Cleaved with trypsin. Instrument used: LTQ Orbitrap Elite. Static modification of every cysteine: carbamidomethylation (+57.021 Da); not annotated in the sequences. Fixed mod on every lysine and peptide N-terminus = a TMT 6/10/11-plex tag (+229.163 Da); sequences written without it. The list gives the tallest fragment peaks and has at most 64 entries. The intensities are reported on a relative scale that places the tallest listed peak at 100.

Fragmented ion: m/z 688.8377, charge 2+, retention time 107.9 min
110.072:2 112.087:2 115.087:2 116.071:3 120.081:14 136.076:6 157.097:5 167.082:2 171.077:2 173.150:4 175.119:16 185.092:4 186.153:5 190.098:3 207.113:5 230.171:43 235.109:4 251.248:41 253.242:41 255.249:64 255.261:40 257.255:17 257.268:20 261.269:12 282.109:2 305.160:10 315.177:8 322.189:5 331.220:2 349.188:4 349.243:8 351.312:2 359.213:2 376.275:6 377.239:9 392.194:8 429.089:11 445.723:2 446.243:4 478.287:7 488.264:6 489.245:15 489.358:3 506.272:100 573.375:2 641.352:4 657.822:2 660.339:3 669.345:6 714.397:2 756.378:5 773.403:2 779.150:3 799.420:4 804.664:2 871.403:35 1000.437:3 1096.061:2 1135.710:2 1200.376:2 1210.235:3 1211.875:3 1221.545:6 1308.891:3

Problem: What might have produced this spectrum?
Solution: FEYSDPSFR (very strong, 99%)

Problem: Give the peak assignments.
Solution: {"immonium R-NH3": 112.087, "immonium F": 120.081, "immonium Y": 136.076, "y1": 175.119, "tag ion": 230.171, "y2-NH3": 305.160, "y2": 322.189, "a1": 349.243, "b1": 377.239, "y3-NH3": 392.194, "a2": 478.287, "y4-H2O": 488.264, "y4-NH3": 489.245, "a3": 641.352, "b3": 669.345, "b4": 756.378, "b5": 871.403, "y8": 1000.437}

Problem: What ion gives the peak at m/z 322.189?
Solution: Ion y2 is the peak at m/z 322.189: the last 2 residues (FR), charge 1+.